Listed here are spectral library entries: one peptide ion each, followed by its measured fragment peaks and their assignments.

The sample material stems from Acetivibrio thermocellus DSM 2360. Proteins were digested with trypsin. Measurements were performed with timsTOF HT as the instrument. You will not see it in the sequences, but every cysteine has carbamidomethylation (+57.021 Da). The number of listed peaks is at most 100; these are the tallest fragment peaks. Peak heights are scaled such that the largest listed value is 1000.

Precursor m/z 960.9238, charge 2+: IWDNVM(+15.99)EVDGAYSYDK
1) 529.240; 1000 b4+
2) 952.407; 871 precursor-NH3++
3) 512.235; 854 y4+
4) 628.305; 815 b5+
5) 939.435; 783
6) 905.382; 722
7) 425.205; 682 y3+
8) 803.357; 678 y7+
9) 919.391; 638 y8+ 13C
10) 1293.538; 604 y11+
11) 904.378; 593 b7+
12) 1146.495; 593 y10+
13) 675.298; 572 y5+
14) 918.383; 562 y8+
15) 1018.458; 531 y9+ 13C
16) 1017.457; 492 y9+
17) 1018.441; 403
18) 603.314; 402
19) 954.440; 363
20) 951.926; 361 precursor-H2O++
21) 272.176; 309 a2+
22) 301.176; 277
23) 842.511; 272
24) 611.284; 269 b5-NH3+
25) 512.212; 260 b4-NH3+
26) 1004.457; 249
27) 600.307; 231
28) 775.346; 230 b6+
29) 484.212; 226
30) 981.949; 225
31) 512.209; 216
32) 938.930; 204
33) 1621.679; 202 y14+
34) 811.837; 197 y14++ 13C
35) 1158.489; 196 b10-NH3+
36) 832.866; 184
37) 708.395; 182
38) 806.392; 182
39) 778.701; 179
40) 928.916; 168 precursor-CH4SO++
41) 811.343; 168 y14++
42) 436.107; 159
43) 783.336; 158
44) 187.088; 155
45) 633.296; 155
46) 540.270; 154
47) 298.136; 150
48) 417.162; 150
49) 904.846; 148
50) 302.111; 147 internal-WD
51) 244.130; 146 y2-H2O+
52) 487.234; 142
53) 516.208; 141
54) 918.339; 139
55) 583.287; 139
56) 662.268; 135
57) 300.171; 135 b2+
58) 704.290; 134
59) 1118.468; 129 b9+
60) 808.846; 124
61) 467.207; 124
62) 388.160; 123
63) 694.811; 121
64) 736.350; 121
65) 1064.406; 120
66) 647.808; 118
67) 476.177; 117
68) 290.166; 114
69) 1120.487; 114
70) 684.336; 112
71) 742.298; 112
72) 890.423; 112
73) 805.354; 112
74) 704.256; 111
75) 1246.525; 111 b11+
76) 770.843; 110
77) 916.353; 110
78) 704.370; 109
79) 1178.441; 109
80) 294.156; 107
81) 262.142; 106 y2+
82) 747.262; 106
83) 742.850; 104
84) 828.327; 104
85) 895.882; 104
86) 416.156; 102 internal-WDN
87) 290.043; 101
88) 594.221; 101
89) 712.353; 101
90) 860.388; 101
91) 562.265; 100
92) 784.375; 100
93) 457.237; 98
94) 713.286; 98
95) 732.242; 98
96) 701.310; 97
97) 790.885; 97
98) 874.333; 97
99) 372.149; 96
100) 579.258; 95
Posterior probability: 99%